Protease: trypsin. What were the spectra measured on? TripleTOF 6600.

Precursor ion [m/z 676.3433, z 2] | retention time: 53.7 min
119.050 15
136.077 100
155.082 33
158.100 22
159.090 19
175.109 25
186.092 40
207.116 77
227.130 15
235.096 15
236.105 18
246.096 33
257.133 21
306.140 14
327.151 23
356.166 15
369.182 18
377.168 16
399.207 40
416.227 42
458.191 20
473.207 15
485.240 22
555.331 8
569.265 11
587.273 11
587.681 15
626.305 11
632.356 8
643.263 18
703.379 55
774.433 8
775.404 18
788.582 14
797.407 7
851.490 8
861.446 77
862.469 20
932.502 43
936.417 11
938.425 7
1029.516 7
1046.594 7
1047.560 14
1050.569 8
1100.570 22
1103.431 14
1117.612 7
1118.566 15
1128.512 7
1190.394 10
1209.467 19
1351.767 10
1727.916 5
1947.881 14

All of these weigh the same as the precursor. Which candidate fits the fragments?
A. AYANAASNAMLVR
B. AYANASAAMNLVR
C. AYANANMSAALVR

B.

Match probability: 0.99
Marked peaks: immonium Y = 136.077 | a(2) = 207.116 | b(3) = 306.140 | b(5)-H2O = 473.207 | y(5) = 632.356 | y(6) = 703.379 | y(7) = 774.433 | y(8) = 861.446 | y(9) = 932.502 | y(10)-NH3 = 1029.516 | y(11)-NH3 = 1100.570